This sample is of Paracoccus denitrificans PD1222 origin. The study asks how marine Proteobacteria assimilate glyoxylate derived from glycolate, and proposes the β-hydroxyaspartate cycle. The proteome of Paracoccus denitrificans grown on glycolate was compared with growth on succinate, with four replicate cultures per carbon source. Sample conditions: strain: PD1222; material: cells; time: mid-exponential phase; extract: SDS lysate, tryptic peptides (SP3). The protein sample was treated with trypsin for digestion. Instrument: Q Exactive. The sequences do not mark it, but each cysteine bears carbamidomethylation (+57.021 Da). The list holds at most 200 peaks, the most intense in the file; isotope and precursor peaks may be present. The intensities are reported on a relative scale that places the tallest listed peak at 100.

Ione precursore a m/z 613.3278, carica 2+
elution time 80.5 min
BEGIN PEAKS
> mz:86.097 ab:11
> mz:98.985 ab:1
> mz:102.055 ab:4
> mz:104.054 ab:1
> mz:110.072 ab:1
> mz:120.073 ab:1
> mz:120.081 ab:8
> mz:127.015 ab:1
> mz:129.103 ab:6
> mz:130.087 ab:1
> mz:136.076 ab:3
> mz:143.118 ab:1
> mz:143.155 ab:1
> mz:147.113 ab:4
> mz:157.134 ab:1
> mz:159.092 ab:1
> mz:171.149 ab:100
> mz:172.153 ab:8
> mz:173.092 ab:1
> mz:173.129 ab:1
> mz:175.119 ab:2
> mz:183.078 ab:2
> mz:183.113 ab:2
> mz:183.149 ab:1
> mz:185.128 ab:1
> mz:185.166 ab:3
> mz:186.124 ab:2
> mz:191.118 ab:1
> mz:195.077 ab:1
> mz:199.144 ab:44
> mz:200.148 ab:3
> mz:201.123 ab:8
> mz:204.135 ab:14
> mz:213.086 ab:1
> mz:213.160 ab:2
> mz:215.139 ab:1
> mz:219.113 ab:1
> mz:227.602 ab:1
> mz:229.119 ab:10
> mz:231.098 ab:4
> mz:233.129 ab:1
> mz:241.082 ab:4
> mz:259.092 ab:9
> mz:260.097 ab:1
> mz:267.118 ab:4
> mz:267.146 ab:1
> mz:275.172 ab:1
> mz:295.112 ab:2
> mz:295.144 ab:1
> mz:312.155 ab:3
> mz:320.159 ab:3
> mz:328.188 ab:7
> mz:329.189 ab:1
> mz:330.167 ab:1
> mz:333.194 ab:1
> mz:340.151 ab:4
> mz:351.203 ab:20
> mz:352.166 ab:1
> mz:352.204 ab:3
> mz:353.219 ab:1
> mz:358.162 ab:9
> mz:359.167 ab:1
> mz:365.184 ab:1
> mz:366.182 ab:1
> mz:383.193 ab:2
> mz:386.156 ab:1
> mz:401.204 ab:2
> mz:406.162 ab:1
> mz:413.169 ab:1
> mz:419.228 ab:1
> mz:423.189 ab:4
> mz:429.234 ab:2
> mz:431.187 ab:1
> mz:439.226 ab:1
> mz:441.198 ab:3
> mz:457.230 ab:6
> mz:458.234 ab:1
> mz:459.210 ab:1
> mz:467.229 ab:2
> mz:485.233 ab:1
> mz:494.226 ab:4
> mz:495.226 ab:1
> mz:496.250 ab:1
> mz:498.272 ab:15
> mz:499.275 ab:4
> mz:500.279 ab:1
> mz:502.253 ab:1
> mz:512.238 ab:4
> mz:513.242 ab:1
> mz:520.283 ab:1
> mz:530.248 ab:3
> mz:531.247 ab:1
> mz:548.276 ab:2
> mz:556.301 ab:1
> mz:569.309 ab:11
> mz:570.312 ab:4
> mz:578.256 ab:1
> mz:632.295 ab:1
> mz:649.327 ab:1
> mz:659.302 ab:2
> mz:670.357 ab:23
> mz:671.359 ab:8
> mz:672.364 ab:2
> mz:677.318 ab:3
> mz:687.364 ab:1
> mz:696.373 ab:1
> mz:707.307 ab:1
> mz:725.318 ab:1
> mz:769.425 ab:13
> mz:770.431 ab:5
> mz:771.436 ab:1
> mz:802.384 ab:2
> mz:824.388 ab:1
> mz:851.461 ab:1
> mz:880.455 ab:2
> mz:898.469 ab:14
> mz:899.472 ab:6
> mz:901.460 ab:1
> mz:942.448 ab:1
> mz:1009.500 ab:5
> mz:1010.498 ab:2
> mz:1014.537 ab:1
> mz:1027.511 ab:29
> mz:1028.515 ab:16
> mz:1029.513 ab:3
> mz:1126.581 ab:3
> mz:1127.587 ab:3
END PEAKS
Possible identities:
  VVEEVTAFFGK | 99%
Mods: none; Molecular formula: C58H88N12O17; Theoretical neutral mass: 1224.6390 Da; Mass error: +1.6 ppm; Cleavages seen: 10 of 10; Protein: Chaperone protein DnaK (dnaK, A1B4E9); Protein's organism: Paracoccus denitrificans; Precursor neutral mass: 1224.641 Da; Residues whose order the peaks leave open: none
Ions assigned: 102.055 is Imm-E, 120.081 is Imm-F, 129.103 is y1-H2O, 130.087 is y1-NH3, 147.113 is y1, 171.149 is a2, 172.153 is a2 isotope, 173.092 is internal TA, 173.129 is internal VT-CO, 183.113 is internal VT-H2O, 186.124 is y2-H2O, 191.118 is internal AF-CO, 199.144 is b2, 200.148 is b2 isotope, 201.123 is internal VT, 204.135 is y2, 219.113 is internal AF, 229.119 is internal VE, 231.098 is internal EE-CO, 241.082 is internal EE-H2O, 259.092 is internal EE, 260.097 is internal EE isotope, 295.144 is internal FF, 312.155 is internal EVT-H2O, 320.159 is internal TAF, 328.188 is b3, 329.189 is b3 isotope, 330.167 is internal EVT, 333.194 is y3-H2O, 340.151 is internal VEE-H2O, 351.203 is y3, 352.166 is internal FFG, 352.204 is y3 isotope, 358.162 is internal VEE, 359.167 is internal VEE isotope, 366.182 is internal AFF, 401.204 is internal EVTA, 419.228 is internal VTAF, 429.234 is a4, 457.230 is b4, 458.234 is b4 isotope, 459.210 is internal EEVT, 467.229 is internal TAFF, 498.272 is y4, 499.275 is y4 isotope, 500.279 is y4 2nd isotope, 556.301 is b5, 569.309 is y5, 570.312 is y5 isotope, 670.357 is y6, 671.359 is y6 isotope, 672.364 is y6 2nd isotope, 769.425 is y7, 770.431 is y7 isotope, 771.436 is y7 2nd isotope, 880.455 is y8-H2O, 898.469 is y8, 899.472 is y8 isotope, 1009.500 is y9-H2O, 1010.498 is y9-H2O isotope, 1027.511 is y9, 1028.515 is y9 isotope, 1029.513 is y9 2nd isotope, 1126.581 is y10, 1127.587 is y10 isotope